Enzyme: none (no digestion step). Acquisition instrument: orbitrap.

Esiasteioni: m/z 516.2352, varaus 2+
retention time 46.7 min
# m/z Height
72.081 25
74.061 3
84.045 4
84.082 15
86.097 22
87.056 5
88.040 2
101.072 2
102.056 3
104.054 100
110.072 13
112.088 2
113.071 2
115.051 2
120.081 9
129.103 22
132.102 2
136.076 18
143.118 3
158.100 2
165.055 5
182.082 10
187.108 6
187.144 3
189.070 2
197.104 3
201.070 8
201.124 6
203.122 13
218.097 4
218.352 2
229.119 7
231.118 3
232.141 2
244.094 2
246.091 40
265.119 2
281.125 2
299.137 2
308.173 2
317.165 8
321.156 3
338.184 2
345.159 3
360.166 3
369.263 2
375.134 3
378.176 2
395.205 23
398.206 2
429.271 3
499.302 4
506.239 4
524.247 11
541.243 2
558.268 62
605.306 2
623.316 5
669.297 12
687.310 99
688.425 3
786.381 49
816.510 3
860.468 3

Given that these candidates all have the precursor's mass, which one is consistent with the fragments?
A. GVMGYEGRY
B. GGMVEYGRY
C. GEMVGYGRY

B, that is, GGMVEYGRY.

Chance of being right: 99%
Fragment ions:
104.054 → imm. M
687.310 → y5
558.268 → y4
786.381 → y6
246.091 → b3
72.081 → imm. V
395.205 → y3
136.076 → imm. Y
203.122 → internal-MV-CO
669.297 → y5-H2O
182.082 → y1
317.165 → a4
229.119 → internal-VE
201.124 → internal-VE-CO
87.056 → a2
218.097 → a3
506.239 → internal-EYGR
84.045 → imm. E-H2O
345.159 → b4
321.156 → y2-NH3
102.056 → imm. E
231.118 → internal-MV
115.051 → b2
378.176 → y3-NH3
112.088 → imm. R-NH3
541.243 → y4-NH3
189.070 → internal-GM
338.184 → y2